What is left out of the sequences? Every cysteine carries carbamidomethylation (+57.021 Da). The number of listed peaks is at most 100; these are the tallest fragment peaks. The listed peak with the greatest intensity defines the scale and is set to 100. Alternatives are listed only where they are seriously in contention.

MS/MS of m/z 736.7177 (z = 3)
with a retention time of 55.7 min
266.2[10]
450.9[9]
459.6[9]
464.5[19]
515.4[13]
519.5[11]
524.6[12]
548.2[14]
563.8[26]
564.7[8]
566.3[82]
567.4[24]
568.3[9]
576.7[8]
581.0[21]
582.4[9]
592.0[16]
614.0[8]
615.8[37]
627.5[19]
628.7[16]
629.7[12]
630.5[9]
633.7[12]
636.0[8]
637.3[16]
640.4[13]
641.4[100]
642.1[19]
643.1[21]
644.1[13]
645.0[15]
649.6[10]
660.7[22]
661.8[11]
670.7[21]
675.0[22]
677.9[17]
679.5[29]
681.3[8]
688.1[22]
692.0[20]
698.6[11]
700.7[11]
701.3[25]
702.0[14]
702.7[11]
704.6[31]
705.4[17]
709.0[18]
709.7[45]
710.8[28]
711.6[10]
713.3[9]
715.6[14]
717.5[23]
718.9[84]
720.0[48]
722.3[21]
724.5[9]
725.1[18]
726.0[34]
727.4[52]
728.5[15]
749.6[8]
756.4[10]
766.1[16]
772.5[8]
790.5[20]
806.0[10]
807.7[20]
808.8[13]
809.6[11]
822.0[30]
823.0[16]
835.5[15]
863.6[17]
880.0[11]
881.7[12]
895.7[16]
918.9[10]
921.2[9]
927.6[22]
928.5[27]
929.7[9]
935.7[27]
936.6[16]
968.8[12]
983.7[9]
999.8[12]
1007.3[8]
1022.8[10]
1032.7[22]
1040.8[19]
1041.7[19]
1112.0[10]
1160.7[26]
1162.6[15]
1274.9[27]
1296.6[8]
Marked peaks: y5 (566.3); y6 (679.5); y7 (807.7); y8 (935.7); y12^2+ (709.7); y17^2+ (1040.8); b6 (790.5); b9 (1160.7); b9^2+ (581.0); b13^2+ (822.0); b15^2+ (927.6); b6-H2O (772.5); y5 isotope (567.4); y7 isotope (808.8); y8 isotope (936.6)
Best match: KW[Trp->Kynurenin]DLDQQELIQQIPNAHK
Confidence in the match: moderate, 80%
Measured neutral mass: 2207.131 Da

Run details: Source organism: Mus musculus. Sample details: material: brain cortex; time: embryonic day 18. Digest: trypsin. Acquisition details: instrument Orbitrap Exploris 480, fragmentation CID. Fragment masses are of low resolution, good to about 0.5 m/z.